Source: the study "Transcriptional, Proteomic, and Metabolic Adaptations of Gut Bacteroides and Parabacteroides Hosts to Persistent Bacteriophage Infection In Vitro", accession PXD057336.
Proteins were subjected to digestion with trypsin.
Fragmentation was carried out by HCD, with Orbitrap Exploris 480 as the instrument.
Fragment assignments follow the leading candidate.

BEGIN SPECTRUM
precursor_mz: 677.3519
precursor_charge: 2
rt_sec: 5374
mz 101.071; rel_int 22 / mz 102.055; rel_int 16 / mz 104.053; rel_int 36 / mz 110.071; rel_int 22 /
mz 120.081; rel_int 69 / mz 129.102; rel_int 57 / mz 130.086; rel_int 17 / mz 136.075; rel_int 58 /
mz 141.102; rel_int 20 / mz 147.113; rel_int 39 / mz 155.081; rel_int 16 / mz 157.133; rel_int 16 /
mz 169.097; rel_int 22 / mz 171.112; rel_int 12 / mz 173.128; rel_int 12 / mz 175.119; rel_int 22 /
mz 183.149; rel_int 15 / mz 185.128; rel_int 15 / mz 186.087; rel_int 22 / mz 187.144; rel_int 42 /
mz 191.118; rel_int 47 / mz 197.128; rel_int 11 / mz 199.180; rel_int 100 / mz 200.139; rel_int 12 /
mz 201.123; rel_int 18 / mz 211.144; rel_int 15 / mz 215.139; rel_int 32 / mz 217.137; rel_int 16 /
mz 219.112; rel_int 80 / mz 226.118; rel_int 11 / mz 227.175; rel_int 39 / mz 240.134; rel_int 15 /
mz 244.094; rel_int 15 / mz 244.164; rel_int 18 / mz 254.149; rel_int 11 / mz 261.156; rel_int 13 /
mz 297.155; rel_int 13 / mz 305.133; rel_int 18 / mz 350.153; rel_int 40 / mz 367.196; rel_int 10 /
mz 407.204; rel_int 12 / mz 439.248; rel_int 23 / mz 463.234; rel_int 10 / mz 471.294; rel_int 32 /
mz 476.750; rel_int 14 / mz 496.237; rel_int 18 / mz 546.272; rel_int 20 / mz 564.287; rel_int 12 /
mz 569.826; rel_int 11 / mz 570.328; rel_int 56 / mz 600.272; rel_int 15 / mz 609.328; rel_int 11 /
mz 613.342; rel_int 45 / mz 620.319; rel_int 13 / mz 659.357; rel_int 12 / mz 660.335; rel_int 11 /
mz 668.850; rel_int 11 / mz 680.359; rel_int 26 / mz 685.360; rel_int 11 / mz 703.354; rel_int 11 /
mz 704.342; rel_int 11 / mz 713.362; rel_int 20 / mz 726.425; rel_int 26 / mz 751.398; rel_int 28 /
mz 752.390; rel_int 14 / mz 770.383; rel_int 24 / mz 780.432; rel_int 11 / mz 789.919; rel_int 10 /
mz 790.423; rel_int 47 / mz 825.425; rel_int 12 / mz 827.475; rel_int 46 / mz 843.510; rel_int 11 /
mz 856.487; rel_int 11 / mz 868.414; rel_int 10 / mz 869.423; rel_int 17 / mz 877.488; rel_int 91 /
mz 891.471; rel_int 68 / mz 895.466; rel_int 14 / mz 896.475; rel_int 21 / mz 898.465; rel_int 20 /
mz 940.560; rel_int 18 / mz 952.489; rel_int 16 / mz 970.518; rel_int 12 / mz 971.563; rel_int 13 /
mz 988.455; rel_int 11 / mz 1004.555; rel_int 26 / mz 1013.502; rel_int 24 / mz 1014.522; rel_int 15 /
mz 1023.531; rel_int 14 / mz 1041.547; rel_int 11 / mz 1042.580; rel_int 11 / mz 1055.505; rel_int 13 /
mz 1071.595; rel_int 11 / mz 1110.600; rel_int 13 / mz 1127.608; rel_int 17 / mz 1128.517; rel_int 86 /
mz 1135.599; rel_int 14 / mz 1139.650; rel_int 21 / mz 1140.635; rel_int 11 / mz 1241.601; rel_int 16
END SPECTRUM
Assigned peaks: 175.119: y1 +R | 620.319: y5 | 790.423: y7 +IG | 891.471: y8 +T | 1004.555: y9 +L | 1135.599: y10 +M | 219.112: b2 +AF | 350.153: b3 +M | 463.234: b4 +L | 564.287: b5 +T | 613.342: y6-CH4SO | 726.425: y7-CH4SO | 827.475: y8-CH4SO | 940.560: y9-CH4SO | 1071.595: y10-CH4SO | 546.272: b5-H2O | 659.357: b6-H2O | 191.118: a2 | 104.053: M immonium | 120.081: F immonium
Possible sequences:
1. AFMLTIGNLAM(+15.99)R	0.99
Modified residues: oxidation on M11; Molecular formula: C59H100N16O16S2; Monoisotopic mass: 1352.6945 Da; Explained intensity: 28%; Cleavages seen: 6 of 11; Residues the ladder does not order: A1-F2, I6-G7, N8-M11